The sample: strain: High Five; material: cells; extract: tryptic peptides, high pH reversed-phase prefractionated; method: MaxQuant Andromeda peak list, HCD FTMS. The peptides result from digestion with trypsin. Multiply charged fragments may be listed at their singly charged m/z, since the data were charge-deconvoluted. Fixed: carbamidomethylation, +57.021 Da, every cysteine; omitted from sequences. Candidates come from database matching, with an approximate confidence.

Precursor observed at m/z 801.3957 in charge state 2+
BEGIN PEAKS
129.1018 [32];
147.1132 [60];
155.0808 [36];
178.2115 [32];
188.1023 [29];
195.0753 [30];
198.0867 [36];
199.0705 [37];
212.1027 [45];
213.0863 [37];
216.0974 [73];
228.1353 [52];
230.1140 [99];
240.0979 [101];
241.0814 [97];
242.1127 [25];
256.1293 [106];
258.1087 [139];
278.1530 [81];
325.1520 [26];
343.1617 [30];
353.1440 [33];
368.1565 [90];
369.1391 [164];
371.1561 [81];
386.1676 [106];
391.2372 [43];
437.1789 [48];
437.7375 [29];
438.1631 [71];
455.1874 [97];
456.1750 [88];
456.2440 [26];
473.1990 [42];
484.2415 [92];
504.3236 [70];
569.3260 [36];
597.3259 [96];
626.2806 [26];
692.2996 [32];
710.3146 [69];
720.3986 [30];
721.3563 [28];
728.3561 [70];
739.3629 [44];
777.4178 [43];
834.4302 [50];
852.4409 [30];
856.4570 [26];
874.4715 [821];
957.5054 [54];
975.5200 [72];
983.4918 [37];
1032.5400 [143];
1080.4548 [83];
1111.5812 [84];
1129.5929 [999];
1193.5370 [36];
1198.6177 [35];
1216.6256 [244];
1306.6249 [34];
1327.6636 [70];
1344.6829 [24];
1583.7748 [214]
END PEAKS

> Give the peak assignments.
y1 147.11; y2 278.15; y3 391.24; y4 504.32; y6 720.40; y7 777.42; y8 874.47; y8++ 437.74; y9 975.52; y10 1032.54; y11 1129.59; y12 1216.63; y13 1344.68; b2 258.11; b3 386.17; b4 473.20; y1-H2O 129.10; y8-H2O 856.46; y9-H2O 957.51; y11-H2O 1111.58; y12-H2O 1198.62; y13-NH3 1327.66; y14-H2O++ 728.36; b2-H2O 240.10; b2-NH3 241.08; b3-H2O 368.16; b3-NH3 369.14; b4-H2O 455.19; b4-NH3 456.18; b7-H2O 710.31; b11-H2O 1080.45; b12-H2O 1193.54; b13-H2O 1306.62; a2 230.11; int. PG 155.08; int. QS-CO 188.10; int. QS-H2O 198.09; int. QS 216.10; int. SPG 242.11; int. PGT 256.13; int. SPGT 343.16; int. PGSE 371.16; int. PGSEL 484.24; int. PGSELL 597.33

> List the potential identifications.
QEQSPGTPGSELLMK - 99%

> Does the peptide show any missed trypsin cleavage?
Missed sites: 0.

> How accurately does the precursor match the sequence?
Computed m/z 801.3956, giving +0.1 ppm error.